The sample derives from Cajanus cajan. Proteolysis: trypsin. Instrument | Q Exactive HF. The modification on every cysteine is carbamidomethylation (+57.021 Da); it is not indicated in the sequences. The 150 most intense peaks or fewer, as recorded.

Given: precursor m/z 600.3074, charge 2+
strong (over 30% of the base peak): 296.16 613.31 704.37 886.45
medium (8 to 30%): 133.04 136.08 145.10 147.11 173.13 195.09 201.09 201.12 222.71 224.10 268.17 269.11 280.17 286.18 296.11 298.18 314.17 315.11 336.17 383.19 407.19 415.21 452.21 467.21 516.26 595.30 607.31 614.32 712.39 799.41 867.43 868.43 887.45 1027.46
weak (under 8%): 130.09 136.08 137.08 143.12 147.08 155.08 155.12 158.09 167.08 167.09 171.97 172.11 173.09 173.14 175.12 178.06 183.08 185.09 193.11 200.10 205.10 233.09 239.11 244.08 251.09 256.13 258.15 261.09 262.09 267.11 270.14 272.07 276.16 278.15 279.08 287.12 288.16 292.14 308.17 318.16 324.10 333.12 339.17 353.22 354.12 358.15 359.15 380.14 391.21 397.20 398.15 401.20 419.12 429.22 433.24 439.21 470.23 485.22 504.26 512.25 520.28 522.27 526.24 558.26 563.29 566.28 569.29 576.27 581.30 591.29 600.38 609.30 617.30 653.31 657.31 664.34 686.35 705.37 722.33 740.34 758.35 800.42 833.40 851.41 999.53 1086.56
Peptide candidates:
1. [Acetyl]-ASISSVPTHMK (prob. 99%)
Elemental formula: C51H86N14O17S; Calculated mass: 1198.6016 Da; Error: -1.1 ppm; Share of listed intensity explained: 54%; Organism: Cajanus cajan
Labelled peaks: 613.31: y5 | 886.45: y8 | 296.16: b3-H2O | 173.13: internal-SI-CO | 314.17: b3 | 799.41: y7 | 415.21: y3 | 201.09: b2 | 286.18: a3 | 298.18: internal-VPT | 712.39: y6 | 467.21: internal-PTHM | 336.17: internal-PTH | 595.30: y5-H2O | 147.11: y1 | 887.45: y8 iso1 | 269.11: internal-HM | 201.12: internal-SI | 280.17: internal-VPT-H2O | 383.19: b4-H2O | 614.32: y5 iso1 | 516.26: y4 | 183.08: b2-H2O | 270.14: internal-SIS-H2O | 173.09: a2 | 130.09: y1-NH3 | 278.15: y2 | 288.16: internal-SIS | 401.20: b4 | 318.16: internal-PTH-H2O | 800.42: y7 iso1 | 999.53: y9 | 470.23: b5-H2O | 397.20: y3-H2O | 239.11: internal-TH | 569.29: b6-H2O | 1086.56: y10